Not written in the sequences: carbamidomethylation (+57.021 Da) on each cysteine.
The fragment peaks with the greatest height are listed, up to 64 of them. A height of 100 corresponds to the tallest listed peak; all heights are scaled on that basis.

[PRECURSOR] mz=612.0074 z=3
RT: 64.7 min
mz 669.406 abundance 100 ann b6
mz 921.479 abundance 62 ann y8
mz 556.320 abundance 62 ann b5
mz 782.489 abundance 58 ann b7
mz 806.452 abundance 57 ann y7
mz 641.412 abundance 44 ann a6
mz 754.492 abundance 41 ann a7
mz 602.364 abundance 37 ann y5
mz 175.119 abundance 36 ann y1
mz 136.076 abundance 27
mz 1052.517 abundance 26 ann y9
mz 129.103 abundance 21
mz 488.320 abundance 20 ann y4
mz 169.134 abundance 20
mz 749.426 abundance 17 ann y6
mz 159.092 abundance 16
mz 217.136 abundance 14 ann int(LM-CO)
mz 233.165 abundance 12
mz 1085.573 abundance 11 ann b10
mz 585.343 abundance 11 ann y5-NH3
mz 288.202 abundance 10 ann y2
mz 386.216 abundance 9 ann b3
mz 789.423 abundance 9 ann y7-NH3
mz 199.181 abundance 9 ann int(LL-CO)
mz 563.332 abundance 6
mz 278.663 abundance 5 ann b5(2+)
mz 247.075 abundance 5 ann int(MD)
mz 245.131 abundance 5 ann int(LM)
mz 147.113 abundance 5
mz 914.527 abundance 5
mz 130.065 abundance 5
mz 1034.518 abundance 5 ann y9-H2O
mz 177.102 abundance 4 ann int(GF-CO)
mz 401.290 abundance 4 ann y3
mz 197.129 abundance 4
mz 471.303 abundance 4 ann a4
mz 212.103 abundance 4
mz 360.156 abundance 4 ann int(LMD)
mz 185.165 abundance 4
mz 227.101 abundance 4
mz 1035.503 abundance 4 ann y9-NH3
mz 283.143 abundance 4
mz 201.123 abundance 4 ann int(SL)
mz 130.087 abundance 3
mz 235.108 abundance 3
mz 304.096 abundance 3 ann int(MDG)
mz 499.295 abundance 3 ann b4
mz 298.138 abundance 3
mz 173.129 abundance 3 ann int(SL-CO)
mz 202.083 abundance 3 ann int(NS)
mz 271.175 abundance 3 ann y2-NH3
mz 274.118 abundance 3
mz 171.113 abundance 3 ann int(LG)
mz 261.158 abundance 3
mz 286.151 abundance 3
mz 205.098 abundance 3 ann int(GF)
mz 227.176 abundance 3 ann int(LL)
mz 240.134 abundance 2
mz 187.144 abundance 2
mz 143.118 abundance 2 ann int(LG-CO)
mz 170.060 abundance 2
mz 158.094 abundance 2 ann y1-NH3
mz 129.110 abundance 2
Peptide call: RTQLGLLMDGFNSLLR 0.99
Modified residues: none; Elemental formula: C80H136N24O23S; Intensity explained: 81%; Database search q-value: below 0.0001; From protein: Phosphatidylinositol-3-phosphatase SAC1 (Sacm1l, Q9EP69); Position in protein: 465-480; Precursor neutral mass: 1833.000 Da; Residues whose order the peaks leave open: R1-Q3

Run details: Source species: Mus musculus. The sample: strain: GAN-KP gastric cancer cells; material: extracellular vesicles from conditioned medium. Proteolytic enzyme: trypsin. Instrument used: Q Exactive.